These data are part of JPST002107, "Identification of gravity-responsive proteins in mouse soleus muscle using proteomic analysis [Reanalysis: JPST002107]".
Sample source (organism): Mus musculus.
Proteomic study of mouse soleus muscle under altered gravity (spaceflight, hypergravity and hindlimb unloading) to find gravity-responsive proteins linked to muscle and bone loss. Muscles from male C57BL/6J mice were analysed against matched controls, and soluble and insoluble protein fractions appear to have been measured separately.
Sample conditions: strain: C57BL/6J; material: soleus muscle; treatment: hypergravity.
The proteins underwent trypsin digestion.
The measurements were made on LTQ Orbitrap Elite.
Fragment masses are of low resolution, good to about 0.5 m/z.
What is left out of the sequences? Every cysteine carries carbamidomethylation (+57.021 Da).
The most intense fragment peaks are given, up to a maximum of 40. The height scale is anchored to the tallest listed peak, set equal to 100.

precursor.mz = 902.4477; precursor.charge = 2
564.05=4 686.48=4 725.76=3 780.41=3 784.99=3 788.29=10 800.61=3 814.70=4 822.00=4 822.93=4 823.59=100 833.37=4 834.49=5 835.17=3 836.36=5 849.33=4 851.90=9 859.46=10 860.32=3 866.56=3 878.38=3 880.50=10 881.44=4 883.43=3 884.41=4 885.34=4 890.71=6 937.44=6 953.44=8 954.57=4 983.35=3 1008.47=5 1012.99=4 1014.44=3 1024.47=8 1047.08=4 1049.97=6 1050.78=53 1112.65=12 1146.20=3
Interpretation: TGPP[+15.9949]GPSGIAGPP[+15.9949]GP[+15.9949]P[+15.9949]GAAGK [less likely]; else TGPP[+15.9949]GPSGIAGP[+15.9949]P[+15.9949]GPP[+15.9949]GAAGK [less likely]
Localization is not certain.
Assigned peaks for the leading candidate: 686.48 = y8, 953.44 = y11, 1024.47 = y12, 823.59 = y19(2+), 851.90 = y20(2+), 780.41 = b9, 833.37 = b10-H2O, 880.50 = a11, 954.57 = y11 13C